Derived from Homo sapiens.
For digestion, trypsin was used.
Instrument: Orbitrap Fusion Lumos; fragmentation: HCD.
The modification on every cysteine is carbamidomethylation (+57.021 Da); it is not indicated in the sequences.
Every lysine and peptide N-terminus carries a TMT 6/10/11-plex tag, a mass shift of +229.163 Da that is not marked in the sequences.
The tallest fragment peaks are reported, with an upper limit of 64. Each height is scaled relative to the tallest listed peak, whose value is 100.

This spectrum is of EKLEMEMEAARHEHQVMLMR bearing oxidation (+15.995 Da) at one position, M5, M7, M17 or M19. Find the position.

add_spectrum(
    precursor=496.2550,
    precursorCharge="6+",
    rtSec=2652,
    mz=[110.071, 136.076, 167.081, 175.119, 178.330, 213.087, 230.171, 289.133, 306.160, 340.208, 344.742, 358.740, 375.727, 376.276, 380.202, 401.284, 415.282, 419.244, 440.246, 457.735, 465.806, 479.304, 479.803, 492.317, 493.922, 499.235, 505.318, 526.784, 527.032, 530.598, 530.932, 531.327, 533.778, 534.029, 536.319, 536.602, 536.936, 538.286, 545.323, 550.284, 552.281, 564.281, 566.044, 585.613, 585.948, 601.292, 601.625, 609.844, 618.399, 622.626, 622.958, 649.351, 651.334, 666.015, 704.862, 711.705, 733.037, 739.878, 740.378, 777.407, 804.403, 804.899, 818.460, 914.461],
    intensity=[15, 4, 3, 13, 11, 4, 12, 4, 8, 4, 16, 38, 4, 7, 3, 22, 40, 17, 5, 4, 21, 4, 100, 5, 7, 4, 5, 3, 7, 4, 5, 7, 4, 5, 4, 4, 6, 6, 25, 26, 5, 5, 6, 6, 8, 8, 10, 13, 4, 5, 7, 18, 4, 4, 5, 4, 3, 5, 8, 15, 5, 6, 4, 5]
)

The modification resides on M7; written in full, EKLEMEM[Oxidation]EAARHEHQVMLMR. The site that agrees with b5++ at 545.323, y14+++ at 585.613 and b6++ at 609.844 is M7 and not M5. Supporting ion data: y4 at 550.284, y5 at 649.351 and y6 at 777.407. Fit: M7, not M17. Fits M7, not M19: y3 at 419.244, y4 at 550.284 and y5 at 649.351.

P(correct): 95%
What each peak is: y1 (175.12) | y2 (306.16) | y3 (419.24) | y4 (550.28) | y5 (649.35) | y6 (777.41) | y7++ (457.74) | y12++ (739.88) | y13++ (804.40) | y13+++ (536.60) | y14+++ (585.61) | b2++ (358.74) | b3++ (415.28) | b4++ (479.80) | b5++ (545.32) | b6++ (609.84) | y2-NH3 (289.13) | b5-H2O++ (536.32) | imm H (110.07) | tag ion (230.17) | y13+++ M+1 (536.94) | y14+++ M+1 (585.95) | y13++ M+1 (804.90)